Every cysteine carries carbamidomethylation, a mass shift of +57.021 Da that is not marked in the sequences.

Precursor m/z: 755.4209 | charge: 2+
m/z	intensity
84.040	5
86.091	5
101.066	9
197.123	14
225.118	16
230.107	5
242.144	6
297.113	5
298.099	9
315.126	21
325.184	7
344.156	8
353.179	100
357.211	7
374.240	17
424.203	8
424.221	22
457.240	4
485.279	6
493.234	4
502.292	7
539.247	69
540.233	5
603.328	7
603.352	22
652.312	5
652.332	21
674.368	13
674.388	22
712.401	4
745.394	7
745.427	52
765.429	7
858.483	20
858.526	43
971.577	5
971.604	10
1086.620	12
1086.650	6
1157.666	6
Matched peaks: a3 at 325.184; int TQN at 344.156; b3 at 353.179; y3-NH3 at 357.211; y3 at 374.240; b4 at 424.221; int TQNL at 457.240; y4-NH3 at 485.279; y4 at 502.292; b5 at 539.247; y5 at 603.352; b6 at 652.332; y6 at 674.388; y7 at 745.427; b7 at 765.429; y9 at 971.577; y10 at 1086.620; y11 at 1157.666
Best match: (pyro)-QLQADILAATQNLK - very high, 99%
PTMs: cyclisation to pyroglutamate on the N-terminus | Elemental formula: C66H112N18O22 | Theoretical neutral mass: 1508.8199 Da | Precursor error: +4.9 ppm | Share of listed intensity explained: 64% | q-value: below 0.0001 | Protein match: Transmembrane protein 119 (TMEM119, Q4V9L6) | Organism: Homo sapiens | Measured neutral mass: 1508.827 Da

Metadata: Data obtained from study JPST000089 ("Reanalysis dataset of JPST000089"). Species: Homo sapiens. Sample details: strain: TIG-120; material: dermal fibroblast cells. Enzyme: trypsin. Tandem mass spectra were obtained on TripleTOF 5600.